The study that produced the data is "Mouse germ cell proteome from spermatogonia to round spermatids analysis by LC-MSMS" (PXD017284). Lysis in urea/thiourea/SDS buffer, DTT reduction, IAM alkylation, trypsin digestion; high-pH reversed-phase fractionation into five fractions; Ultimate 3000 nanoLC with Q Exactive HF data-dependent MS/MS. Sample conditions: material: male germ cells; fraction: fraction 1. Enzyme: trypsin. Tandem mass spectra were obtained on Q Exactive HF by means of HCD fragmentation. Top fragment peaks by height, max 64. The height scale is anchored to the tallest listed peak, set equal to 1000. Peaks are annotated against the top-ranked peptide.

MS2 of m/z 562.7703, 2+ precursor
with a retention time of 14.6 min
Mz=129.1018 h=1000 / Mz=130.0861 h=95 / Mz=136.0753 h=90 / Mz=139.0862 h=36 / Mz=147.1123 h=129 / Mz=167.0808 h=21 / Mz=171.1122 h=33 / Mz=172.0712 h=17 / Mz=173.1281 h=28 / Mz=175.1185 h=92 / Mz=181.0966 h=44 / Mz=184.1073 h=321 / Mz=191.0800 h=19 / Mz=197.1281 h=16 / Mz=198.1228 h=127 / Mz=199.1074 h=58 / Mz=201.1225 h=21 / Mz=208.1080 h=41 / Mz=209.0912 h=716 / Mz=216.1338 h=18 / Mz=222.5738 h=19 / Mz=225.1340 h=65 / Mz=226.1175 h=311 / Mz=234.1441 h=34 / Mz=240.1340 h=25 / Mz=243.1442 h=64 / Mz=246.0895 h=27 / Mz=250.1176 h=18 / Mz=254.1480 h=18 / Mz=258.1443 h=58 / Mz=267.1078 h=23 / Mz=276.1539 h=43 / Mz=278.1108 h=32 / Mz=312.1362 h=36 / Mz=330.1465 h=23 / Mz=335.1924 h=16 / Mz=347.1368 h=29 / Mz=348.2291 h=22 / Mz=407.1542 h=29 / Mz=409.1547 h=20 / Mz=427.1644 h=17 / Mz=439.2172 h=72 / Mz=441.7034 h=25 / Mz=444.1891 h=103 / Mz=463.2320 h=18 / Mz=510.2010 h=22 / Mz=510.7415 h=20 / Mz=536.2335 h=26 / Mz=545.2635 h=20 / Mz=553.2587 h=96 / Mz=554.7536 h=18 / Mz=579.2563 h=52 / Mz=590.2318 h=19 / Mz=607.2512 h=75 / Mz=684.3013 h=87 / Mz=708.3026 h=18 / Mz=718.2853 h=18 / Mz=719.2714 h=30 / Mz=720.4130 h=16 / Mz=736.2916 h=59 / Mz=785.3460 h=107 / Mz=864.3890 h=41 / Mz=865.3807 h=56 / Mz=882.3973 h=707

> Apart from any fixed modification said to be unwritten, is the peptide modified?
No modification to report.

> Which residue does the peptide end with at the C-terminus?
Lysine, symbol K.

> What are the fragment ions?
y1 +K at 147.1123 | y2 +E at 276.1539 | y3 +Y at 439.2172 | y4 +N at 553.2587 | y5 +M at 684.3013 | y6 +T at 785.3460 | y7 +P at 882.3973 | y7²⁺ at 441.7034 | b2 +NK at 243.1442 | y1-H2O at 129.1018 | y1-NH3 at 130.0861 | y2-H2O at 258.1443 | y4-NH3 at 536.2335 | y7-H2O at 864.3890 | y7-NH3 at 865.3807 | b2-H2O at 225.1340 | b2-NH3 at 226.1175 | int PTM-H2O at 312.1362 | int PTM at 330.1465 | int TMN at 347.1368 | int NYE at 407.1542 | int MNY at 409.1547 | int PTMN at 444.1891 | int TMNY at 510.2010 | int PTMNY at 607.2512 | int PTMNYE at 736.2916 | Imm-Y at 136.0753

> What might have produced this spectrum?
1) NKPTMNYEK 0.99

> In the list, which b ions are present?
b2.

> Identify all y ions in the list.
y1, y2, y3, y4, y5, y6 and y7.